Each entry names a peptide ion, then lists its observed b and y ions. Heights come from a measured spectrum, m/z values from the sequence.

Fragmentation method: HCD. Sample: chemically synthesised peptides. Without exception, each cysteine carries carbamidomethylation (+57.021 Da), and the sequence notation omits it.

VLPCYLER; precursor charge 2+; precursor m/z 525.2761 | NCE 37
- 175.119|240 = y1
- 213.160|90 = b2
- 304.162|60 = y2
- 370.673|20 = y5++
- 417.246|110 = y3
- 419.200|430 = y6++
- 580.309|490 = y4
- 740.340|839 = y5
- 746.391|60 = b6
- 837.392|999 = y6
- 950.476|10 = y7

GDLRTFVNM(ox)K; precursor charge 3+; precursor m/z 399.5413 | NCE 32
- 147.113|662 = y1
- 173.056|413 = b2
- 221.624|33 = b4++
- 254.133|43 = y4++
- 294.148|521 = y2
- 408.191|999 = y3
- 442.241|348 = b4
- 456.242|195 = y7++
- 507.260|576 = y4
- 512.784|369 = y8++
- 543.289|271 = b5
- 654.328|65 = y5
- 690.357|380 = b6
- 755.376|22 = y6
- 789.425|22 = b7

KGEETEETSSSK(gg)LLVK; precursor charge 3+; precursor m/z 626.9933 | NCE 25
- 147.113|619 = y1
- 246.181|490 = y2
- 359.265|220 = y3
- 401.263|170 = y6++
- 402.175|120 = b7++
- 444.779|310 = y7++
- 452.698|200 = b8++
- 472.349|260 = y4
- 488.295|410 = y8++
- 538.819|350 = y9++
- 545.257|120 = b5
- 603.340|100 = y10++
- 674.299|509 = b6
- 704.315|100 = b12++
- 714.487|380 = y5
- 718.386|80 = y12++
- 760.857|210 = b13++
- 801.519|719 = y6
- 803.342|999 = b7
- 817.399|410 = b14++
- 866.934|539 = b15++
- 875.939|350 = y15++
- 888.551|949 = y7
- 904.389|619 = b8
- 975.583|649 = y8
- 991.421|320 = b9
- 1076.631|280 = y9
- 1078.453|150 = b10
- 1165.485|130 = b11
- 1205.674|60 = y10

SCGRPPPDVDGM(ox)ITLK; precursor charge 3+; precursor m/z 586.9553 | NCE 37
- 147.113|320 = y1
- 231.100|110 = b4++
- 248.070|260 = b2
- 260.197|220 = y2
- 279.626|440 = b5++
- 305.091|20 = b3
- 311.186|30 = y5++
- 328.153|360 = b6++
- 361.245|350 = y3
- 376.679|60 = b7++
- 434.193|110 = b8++
- 461.193|719 = b4
- 474.329|130 = y4
- 483.727|30 = b9++
- 552.784|40 = y10++
- 558.245|160 = b5
- 569.751|30 = b11++
- 601.310|100 = y11++
- 643.269|10 = b12++
- 649.837|30 = y12++
- 655.298|30 = b6
- 678.385|290 = y6
- 727.887|10 = y13++
- 756.398|150 = y14++
- 793.412|390 = y7
- 836.413|20 = y15++
- 867.378|999 = b8
- 892.481|110 = y8
- 966.446|30 = b9
- 1007.508|70 = y9
- 1081.473|20 = b10
- 1104.561|60 = y10
- 1138.495|30 = b11
- 1201.613|10 = y11
- 1298.666|20 = y12